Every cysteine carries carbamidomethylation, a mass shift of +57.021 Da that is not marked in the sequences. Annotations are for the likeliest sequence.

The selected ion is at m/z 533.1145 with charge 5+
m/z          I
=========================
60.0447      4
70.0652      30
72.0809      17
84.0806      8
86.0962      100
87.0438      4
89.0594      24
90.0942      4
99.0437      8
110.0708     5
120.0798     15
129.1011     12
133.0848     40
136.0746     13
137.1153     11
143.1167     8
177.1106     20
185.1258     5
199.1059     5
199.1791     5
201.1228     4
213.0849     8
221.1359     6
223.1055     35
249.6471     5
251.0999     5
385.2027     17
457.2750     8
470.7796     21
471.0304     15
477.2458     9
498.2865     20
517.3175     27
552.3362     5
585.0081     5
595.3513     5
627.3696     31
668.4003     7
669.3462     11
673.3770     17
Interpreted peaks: 627.3696 is y16^3+ | 457.2750 is b5 | 669.3462 is b7 +PD | 129.1011 is y1-H2O | 199.1059 is b2-NH3 | 60.0447 is a1 | 70.0652 is imm(P) | 72.0809 is imm(V) | 84.0806 is imm(K-NH3) | 86.0962 is imm(L/I) | 110.0708 is imm(H) | 136.0746 is imm(Y)
Proposed peptide: SKGLAPDLPEDLYHLIKKAVAVRK, probability 60%

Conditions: The biological material was derived from Homo sapiens. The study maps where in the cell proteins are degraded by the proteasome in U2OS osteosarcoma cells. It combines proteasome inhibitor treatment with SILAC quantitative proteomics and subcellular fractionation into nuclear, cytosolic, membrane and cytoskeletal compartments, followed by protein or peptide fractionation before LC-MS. Sample conditions: strain: U2OS; material: cells; method: SILAC labelling, Q Exactive. Digestion protease: trypsin. How were the ions fragmented? By HCD.